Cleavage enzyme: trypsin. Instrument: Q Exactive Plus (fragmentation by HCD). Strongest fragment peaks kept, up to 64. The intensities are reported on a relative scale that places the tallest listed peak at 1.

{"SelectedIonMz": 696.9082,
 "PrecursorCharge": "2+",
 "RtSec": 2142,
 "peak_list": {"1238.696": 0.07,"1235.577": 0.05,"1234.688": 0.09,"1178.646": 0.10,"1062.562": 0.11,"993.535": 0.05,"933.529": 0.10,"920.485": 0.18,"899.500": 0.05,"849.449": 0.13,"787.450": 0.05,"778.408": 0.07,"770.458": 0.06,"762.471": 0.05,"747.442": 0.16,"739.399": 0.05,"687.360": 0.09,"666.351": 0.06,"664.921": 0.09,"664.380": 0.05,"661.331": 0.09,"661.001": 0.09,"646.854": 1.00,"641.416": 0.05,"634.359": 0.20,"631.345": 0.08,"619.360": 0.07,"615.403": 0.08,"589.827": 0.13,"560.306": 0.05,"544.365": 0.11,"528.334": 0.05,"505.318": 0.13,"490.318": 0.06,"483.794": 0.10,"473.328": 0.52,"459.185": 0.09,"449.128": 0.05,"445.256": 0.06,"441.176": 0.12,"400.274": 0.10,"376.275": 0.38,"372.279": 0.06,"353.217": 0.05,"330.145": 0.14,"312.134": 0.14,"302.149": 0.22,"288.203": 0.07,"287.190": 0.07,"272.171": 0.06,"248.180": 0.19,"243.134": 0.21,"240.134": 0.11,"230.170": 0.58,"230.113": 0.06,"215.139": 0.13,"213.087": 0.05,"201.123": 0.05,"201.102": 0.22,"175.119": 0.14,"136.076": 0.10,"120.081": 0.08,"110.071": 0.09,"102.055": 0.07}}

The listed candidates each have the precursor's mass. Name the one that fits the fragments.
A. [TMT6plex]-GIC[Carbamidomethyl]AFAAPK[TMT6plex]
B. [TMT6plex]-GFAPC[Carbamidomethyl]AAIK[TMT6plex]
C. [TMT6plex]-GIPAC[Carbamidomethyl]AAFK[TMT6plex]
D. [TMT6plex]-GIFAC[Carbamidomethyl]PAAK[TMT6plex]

A fits best. Looking at matched b and y ions, we get 13 for A, 2 for B, 4 for C and 6 for D.

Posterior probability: 0.99
Peak identities:
120.081: Imm-F
230.170: whole tag
240.134: int(AAP)
287.190: b1+
372.279: a2+
376.275: y1+
400.274: b2+
473.328: y2+
544.365: y3+
560.306: b3+
615.403: y4+
631.345: b4+
762.471: y5+
778.408: b5+
849.449: b6+
920.485: b7+
993.535: y7+